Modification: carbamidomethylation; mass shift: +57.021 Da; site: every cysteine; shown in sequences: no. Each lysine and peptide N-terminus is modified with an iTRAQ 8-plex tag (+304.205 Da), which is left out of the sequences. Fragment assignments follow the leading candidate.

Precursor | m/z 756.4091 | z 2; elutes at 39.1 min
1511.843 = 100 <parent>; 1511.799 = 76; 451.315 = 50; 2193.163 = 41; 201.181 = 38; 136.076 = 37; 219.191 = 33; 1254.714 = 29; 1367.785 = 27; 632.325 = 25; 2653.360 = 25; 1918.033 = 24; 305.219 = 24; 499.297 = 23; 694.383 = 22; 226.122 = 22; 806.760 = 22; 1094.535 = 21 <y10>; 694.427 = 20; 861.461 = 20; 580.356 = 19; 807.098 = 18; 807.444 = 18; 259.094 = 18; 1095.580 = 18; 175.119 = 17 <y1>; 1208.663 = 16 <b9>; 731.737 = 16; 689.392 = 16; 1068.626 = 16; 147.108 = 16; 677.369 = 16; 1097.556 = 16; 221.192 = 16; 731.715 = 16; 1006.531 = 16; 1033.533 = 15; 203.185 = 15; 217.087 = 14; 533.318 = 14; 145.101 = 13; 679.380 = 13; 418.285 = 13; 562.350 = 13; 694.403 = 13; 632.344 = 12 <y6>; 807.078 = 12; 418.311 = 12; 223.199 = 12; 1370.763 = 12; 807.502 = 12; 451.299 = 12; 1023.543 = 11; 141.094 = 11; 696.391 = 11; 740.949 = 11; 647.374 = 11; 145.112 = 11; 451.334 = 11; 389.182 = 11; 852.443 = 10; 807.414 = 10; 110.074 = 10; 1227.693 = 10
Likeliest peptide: ISFIDLAGSER
ID confidence: low
Next best: LMGLLMTGSER (very low); LSFIDLAGSER (very low)

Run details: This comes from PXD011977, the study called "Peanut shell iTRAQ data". The sample was sourced from Arachis hypogaea. Experimental condition: run type: fraction series; material: shell; extract: high-pH reversed-phase peptide fraction; itraq channels: mixed treatment conditions. The proteins underwent trypsin digestion. Measurements were performed with TripleTOF 5600 as the instrument.